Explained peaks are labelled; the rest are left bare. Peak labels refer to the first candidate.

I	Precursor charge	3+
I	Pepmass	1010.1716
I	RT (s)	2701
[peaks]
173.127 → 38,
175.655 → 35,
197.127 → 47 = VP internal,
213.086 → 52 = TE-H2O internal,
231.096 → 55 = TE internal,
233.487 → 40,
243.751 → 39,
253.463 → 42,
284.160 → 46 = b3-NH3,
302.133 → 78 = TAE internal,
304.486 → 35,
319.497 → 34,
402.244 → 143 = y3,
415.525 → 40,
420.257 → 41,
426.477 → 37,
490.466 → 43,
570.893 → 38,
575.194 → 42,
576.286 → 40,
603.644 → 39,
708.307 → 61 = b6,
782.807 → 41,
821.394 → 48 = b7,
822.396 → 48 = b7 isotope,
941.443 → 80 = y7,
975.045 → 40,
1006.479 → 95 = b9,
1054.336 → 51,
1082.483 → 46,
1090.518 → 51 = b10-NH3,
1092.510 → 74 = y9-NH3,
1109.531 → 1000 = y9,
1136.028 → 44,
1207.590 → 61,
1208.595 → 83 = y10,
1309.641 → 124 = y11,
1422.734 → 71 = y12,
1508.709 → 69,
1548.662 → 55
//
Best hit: KTAEDYLGQTVTEAVITVPAYFNDAQR[Dimethyl]
Confidence in the match: weak, 40%
Alternative assignments: other, weak, 60%
Precursor neutral mass: 3027.493 Da

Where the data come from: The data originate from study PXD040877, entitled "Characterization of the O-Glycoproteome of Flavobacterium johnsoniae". organism=Flavobacterium johnsoniae UW101. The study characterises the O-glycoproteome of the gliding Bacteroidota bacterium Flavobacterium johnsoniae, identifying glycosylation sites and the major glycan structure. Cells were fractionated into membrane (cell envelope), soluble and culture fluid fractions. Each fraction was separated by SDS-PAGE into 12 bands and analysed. The sample: strain: UW101; material: soluble fraction; extract: SDS-PAGE gel bands, trypsin digest. The proteins were cleaved with trypsin. Tandem mass spectra were obtained on Orbitrap Fusion Lumos.